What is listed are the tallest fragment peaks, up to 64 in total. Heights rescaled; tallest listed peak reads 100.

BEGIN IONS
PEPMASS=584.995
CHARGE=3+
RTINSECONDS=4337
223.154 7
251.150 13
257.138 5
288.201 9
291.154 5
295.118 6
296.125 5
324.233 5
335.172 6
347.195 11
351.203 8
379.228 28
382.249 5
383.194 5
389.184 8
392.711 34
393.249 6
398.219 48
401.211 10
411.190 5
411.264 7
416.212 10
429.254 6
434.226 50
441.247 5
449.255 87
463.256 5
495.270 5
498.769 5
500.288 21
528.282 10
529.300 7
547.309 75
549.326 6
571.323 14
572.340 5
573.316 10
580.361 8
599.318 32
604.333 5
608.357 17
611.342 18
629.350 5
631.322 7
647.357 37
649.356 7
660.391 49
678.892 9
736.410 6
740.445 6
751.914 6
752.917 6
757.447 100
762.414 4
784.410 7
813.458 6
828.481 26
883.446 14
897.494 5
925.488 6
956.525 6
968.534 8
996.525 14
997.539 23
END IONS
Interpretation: IHFPLAT[Dehydrated]YAPIISAEK (85%); alternatively none of these (15%)
Elemental formula: C85H129N19O21
Monoisotopic mass: 1751.9610 Da
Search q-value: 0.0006
Measured neutral mass: 1751.963 Da
Residues whose order the peaks leave open: I1-H2, A6-Y8, A14-K16
Interpreted peaks: 347.20: y3 | 434.23: y4 | 547.31: y5 | 660.39: y6 | 757.45: y7 | 379.23: y7++ | 828.48: y8 | 573.32: y11++ | 751.91: y14++ | 251.15: b2 | 398.22: b3 | 495.27: b4 | 608.36: b5 | 925.49: b8 | 463.26: b8++ | 996.53: b9 | 498.77: b9++ | 416.21: y4-H2O | 529.30: y5-H2O | 223.15: a2 | 580.36: a5 | 897.49: a8 | 968.53: a9 | 389.18: internal AT[Dehydrated]YA | 411.26: internal PIIS | 528.28: internal PLAT[Dehydrated]Y | 599.32: internal PLAT[Dehydrated]YA | 611.34: internal PIISAE

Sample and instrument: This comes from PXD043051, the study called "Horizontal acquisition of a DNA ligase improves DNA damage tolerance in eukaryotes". The sample is from Adineta vaga. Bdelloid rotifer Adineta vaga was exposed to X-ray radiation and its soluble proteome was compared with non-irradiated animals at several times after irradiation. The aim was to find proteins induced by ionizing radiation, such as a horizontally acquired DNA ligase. Sample conditions: material: whole animal soluble protein extract. The proteins were cleaved with trypsin. Measured on timsTOF Pro.